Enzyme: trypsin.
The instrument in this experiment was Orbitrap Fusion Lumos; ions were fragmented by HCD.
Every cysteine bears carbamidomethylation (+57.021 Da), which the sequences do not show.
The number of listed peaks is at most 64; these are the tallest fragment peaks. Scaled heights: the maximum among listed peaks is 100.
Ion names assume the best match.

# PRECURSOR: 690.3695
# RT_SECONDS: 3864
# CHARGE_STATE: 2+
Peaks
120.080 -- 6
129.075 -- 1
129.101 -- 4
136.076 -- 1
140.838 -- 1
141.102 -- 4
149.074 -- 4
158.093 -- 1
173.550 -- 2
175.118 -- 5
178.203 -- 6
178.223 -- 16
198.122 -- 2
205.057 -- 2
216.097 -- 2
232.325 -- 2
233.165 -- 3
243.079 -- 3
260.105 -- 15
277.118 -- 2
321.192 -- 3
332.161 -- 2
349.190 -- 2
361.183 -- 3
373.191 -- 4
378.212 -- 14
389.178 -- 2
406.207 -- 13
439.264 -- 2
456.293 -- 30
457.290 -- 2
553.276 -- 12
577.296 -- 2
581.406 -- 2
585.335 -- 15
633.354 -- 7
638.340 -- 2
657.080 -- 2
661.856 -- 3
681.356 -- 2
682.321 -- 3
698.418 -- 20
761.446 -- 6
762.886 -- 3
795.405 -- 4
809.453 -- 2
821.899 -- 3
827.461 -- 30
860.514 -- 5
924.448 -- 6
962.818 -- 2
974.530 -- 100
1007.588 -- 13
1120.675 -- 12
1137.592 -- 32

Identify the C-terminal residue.
Arginine, i.e. R.

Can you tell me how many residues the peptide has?
Residues: 10.

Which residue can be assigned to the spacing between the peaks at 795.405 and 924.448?
The interval measures 129.043 and matches glutamate (E), residue mass 129.043.

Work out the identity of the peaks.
[(175.118, "y1"), (456.293, "y4"), (585.335, "y5"), (698.418, "y6"), (827.461, "y7"), (974.530, "y8"), (1137.592, "y9"), (406.207, "b2"), (553.276, "b3"), (682.321, "b4"), (795.405, "b5"), (924.448, "b6"), (158.093, "y1-NH3"), (439.264, "y4-NH3"), (809.453, "y7-H2O"), (389.178, "b2-NH3"), (378.212, "a2"), (277.118, "int FE"), (120.080, "immonium F"), (136.076, "immonium Y")]

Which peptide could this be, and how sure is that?
K[+114.0429]YFELEPLAR, 99%